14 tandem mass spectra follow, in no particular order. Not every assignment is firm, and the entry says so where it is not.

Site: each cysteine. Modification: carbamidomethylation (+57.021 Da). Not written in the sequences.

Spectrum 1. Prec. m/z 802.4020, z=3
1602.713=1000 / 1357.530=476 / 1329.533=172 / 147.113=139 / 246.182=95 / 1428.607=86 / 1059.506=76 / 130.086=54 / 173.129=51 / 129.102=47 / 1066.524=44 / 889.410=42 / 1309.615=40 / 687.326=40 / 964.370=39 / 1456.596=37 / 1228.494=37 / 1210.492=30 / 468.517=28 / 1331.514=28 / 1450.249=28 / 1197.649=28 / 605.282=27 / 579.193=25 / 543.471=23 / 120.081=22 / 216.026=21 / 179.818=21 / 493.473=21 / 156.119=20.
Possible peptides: no peptide assigned

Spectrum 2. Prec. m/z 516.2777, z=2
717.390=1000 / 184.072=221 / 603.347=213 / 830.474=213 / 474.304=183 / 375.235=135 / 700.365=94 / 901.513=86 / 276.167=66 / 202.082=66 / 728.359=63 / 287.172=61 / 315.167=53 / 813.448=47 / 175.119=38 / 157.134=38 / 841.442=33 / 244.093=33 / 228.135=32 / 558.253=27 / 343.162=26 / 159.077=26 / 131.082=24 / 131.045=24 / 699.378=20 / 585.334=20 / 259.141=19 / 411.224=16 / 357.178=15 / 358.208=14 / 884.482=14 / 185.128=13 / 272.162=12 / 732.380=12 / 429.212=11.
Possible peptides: no reliable match

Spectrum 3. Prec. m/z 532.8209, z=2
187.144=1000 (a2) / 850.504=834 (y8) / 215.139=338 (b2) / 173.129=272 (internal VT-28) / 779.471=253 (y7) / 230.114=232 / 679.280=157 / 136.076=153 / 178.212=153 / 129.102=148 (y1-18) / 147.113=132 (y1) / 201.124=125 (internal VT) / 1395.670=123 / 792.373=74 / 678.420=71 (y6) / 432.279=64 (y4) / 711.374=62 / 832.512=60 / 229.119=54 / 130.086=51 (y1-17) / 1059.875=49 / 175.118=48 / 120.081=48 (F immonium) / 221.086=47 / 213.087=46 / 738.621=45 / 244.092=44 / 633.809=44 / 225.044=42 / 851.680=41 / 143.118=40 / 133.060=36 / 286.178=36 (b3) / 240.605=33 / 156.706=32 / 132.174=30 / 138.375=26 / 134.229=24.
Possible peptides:
  TLATFVTALK (0.90)

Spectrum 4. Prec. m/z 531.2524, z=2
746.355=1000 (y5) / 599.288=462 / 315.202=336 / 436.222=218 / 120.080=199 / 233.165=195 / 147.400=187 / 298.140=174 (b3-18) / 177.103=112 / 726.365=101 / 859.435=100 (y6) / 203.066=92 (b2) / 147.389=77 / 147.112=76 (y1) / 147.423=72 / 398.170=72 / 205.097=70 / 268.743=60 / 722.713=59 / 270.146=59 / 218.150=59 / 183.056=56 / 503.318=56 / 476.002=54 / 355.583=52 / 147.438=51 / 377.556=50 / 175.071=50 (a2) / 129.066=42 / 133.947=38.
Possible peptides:
  DSLCYYLK (0.45)

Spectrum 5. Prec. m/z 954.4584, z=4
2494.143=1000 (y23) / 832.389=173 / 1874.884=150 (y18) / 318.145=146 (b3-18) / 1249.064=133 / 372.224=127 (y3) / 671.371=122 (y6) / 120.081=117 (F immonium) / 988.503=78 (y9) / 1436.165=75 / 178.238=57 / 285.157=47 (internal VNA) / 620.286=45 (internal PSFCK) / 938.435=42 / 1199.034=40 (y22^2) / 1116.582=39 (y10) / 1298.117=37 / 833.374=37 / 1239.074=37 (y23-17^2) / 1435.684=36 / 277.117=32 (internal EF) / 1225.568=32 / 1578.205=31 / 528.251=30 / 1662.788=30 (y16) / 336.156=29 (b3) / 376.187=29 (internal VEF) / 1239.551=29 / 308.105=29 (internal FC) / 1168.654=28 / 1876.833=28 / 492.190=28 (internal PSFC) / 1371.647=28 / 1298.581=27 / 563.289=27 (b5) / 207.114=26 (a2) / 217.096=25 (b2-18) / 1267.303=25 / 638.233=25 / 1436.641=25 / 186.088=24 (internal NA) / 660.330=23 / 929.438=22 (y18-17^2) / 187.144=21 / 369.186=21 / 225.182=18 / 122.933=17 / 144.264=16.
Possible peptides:
  FSTLNVNAVEFVPSFCKPDGSEASDKSETPTTPQK (0.90)

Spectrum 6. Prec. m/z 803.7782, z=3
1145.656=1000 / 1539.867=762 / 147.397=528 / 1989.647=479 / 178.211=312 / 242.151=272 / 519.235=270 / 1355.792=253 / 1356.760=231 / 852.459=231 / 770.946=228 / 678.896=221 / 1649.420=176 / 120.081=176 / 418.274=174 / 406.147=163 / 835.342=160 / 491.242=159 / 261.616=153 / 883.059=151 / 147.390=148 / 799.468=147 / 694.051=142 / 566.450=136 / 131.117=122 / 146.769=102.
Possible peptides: none found

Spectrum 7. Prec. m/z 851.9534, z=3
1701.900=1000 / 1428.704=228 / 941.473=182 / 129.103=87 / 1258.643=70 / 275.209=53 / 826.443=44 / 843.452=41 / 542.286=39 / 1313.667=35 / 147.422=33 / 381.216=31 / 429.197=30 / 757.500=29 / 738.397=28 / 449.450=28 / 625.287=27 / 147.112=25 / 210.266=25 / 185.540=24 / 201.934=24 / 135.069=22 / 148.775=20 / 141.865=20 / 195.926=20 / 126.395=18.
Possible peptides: not identified

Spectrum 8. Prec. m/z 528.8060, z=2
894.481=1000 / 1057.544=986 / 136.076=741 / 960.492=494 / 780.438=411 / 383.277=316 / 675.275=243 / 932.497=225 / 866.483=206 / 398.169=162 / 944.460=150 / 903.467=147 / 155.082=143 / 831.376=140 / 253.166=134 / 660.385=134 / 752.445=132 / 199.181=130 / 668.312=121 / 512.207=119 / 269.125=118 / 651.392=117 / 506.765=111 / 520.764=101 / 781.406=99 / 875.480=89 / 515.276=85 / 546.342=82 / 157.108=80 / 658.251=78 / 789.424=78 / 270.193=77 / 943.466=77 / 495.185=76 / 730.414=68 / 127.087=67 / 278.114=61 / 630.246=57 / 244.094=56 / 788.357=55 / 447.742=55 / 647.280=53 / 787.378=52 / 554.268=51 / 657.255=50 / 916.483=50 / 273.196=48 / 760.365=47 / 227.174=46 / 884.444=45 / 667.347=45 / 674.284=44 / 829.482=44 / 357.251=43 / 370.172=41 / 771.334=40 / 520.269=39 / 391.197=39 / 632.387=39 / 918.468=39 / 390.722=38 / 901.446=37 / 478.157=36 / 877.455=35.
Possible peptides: not identified

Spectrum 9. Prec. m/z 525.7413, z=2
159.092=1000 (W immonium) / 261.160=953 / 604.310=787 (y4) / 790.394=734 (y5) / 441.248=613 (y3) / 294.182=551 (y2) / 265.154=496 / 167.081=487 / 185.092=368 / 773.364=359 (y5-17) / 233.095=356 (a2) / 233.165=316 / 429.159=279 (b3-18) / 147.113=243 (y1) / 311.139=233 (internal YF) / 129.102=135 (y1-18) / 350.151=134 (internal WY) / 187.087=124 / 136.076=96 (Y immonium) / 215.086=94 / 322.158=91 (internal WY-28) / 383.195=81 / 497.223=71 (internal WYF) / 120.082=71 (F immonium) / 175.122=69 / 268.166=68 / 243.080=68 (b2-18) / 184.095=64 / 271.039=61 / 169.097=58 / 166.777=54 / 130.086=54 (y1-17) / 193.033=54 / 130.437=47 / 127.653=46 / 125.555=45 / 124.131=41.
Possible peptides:
  EMWYFFK (0.95)

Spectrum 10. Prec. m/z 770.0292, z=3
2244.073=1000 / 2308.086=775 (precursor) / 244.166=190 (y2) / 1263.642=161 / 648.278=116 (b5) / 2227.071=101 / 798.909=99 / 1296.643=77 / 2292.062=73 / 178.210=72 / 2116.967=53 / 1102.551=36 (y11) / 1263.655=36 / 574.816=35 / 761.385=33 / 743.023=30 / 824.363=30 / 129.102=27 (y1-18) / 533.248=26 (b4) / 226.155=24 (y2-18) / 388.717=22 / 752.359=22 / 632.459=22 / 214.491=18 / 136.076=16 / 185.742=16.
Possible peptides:
  RNFDDM(ox)PASRPGSSDTSARPK (0.60)

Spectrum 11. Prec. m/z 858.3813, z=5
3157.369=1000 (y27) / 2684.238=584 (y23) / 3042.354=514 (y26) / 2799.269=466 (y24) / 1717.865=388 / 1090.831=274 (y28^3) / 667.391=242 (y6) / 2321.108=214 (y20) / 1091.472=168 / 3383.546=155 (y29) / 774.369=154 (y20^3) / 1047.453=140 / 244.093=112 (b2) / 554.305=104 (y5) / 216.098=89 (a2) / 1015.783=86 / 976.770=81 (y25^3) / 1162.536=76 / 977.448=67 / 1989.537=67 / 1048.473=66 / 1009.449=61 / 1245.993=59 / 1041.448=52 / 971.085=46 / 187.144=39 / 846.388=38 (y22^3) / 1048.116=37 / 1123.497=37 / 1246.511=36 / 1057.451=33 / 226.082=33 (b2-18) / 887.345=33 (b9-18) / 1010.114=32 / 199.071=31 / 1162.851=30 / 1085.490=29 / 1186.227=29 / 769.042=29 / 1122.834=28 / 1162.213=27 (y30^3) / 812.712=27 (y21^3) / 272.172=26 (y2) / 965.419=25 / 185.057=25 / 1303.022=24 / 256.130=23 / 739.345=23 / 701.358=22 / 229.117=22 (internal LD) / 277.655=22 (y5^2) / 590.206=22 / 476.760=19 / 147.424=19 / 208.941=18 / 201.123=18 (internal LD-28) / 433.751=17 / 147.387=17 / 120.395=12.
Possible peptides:
  NEGSDETATLLDNEDFTDQEETDSRRPSESHDLPANPR (0.90)

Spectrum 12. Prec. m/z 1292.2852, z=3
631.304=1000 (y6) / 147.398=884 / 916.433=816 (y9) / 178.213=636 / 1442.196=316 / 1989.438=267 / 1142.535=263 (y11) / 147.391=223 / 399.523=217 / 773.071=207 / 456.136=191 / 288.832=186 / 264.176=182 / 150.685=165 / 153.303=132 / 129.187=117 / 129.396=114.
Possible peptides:
  SNDPASVPLLPPGANPPYPSNPYASASAPEPSTPGSDQK (0.60)

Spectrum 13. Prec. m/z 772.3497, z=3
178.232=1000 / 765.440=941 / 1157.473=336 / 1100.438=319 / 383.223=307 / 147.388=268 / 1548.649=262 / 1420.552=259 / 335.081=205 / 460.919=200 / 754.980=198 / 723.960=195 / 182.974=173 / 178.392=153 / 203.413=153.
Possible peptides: no confident match

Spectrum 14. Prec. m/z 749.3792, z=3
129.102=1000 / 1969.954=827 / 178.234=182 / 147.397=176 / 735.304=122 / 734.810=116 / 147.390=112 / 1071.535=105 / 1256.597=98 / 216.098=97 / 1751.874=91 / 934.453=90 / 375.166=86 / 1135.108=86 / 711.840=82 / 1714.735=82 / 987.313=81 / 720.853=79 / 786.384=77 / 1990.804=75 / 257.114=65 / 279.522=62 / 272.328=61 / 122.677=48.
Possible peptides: not identified

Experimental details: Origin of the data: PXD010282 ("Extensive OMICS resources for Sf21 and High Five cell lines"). The study's record names Spodoptera frugiperda and Trichoplusia ni. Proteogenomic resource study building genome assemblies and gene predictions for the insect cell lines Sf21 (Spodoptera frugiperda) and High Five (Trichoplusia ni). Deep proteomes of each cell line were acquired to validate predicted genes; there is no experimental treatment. The protease here was trypsin. Multiply charged fragments may be listed at their singly charged m/z, since the data were charge-deconvoluted.